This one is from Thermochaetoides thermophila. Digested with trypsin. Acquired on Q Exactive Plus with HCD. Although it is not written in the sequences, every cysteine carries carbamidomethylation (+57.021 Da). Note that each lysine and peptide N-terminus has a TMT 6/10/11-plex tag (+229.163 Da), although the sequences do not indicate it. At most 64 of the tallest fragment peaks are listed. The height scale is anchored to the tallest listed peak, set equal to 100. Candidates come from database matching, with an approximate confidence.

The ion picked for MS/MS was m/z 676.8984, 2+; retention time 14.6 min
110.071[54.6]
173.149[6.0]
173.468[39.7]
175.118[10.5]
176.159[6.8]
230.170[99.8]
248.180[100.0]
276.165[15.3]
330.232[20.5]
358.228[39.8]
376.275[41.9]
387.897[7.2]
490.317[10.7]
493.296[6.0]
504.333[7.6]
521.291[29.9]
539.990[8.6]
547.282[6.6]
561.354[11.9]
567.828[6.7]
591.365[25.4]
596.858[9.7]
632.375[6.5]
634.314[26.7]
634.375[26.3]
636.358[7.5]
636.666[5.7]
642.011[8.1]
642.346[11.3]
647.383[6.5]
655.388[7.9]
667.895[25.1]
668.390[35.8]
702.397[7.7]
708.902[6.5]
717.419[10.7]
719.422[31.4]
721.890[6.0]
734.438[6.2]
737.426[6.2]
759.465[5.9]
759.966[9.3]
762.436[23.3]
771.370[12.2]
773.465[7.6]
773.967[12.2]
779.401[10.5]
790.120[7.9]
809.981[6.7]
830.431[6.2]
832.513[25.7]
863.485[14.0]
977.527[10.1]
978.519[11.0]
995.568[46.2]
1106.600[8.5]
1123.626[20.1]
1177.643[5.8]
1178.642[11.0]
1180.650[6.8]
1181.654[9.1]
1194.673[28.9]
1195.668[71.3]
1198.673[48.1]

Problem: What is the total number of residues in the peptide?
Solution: Its length is 7 residues.

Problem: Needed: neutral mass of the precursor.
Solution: Neutral mass = 2 × (m/z − 1.00728) = 1351.782 Da.

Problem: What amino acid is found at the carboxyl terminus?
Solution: K, lysine.

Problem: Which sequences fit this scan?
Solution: QYLQTNK
Chance of being right: 99%
Lower-ranked matches: none

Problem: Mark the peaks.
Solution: 230.17 intact tag, 330.23 a1, 358.23 b1, 376.28 y1, 490.32 y2, 493.30 a2, 521.29 b2, 591.37 y3, 634.38 b3, 667.90 precursor-H2O 2+, 668.39 precursor-NH3 2+, 702.40 y4-NH3, 719.42 y4, 734.44 a4, 762.44 b4, 832.51 y5, 863.49 b5, 977.53 b6, 995.57 y6

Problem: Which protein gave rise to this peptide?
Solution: alpha-1,2-Mannosidase (CTHT_0054060, G0SBM0, Chaetomium thermophilum), residues 502 to 508.

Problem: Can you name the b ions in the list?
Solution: b1, b2, b3, b4, b5 and b6.

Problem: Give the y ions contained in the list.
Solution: y1, y2, y3, y4, y5 and y6.